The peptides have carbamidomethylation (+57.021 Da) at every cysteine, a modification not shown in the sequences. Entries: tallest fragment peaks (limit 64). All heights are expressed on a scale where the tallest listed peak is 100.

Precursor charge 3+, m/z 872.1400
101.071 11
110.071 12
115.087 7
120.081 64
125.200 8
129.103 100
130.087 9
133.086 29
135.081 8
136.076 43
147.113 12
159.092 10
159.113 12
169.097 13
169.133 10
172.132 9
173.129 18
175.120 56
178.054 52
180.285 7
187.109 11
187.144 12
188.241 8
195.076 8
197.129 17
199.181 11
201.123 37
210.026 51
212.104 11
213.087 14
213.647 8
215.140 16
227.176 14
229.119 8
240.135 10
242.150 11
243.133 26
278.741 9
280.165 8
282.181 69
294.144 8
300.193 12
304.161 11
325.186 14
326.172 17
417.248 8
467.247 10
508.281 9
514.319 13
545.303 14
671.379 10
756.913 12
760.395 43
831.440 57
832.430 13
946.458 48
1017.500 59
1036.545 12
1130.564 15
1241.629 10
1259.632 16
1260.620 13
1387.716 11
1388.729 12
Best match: VSLLETLLQTQKELADASQQLER as its M+1 isotope
Match probability: 0.85
Next best: none found
Theoretical neutral mass: 2612.4021 Da | Backbone bonds with an ion: 14 of 22 | From protein: Centrosome-associated protein CEP250 (CEP250, Q9BV73) | Residues: 928-950
Ion assignments:
Imm-Q	101.071
a2	159.113
b2-H2O	169.097
y1	175.120
b2	187.109
b3-H2O	282.181
b3	300.193
y2	304.161
y3	417.248
y4	545.303
y6	760.395
y7	831.440
y8	946.458
y9	1017.500
y18++	1036.545
y10	1130.564
y11-H2O	1241.629
y11	1259.632
y12	1387.716
y12 13C	1388.729

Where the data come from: Species of origin: Homo sapiens. Recorded for this sample: material: peripheral blood mononuclear cells; treatment: untreated control; extract: nuclear proteins; method: Q Exactive LC-MS/MS. Proteolysis: trypsin. The experiment used HCD for fragmentation.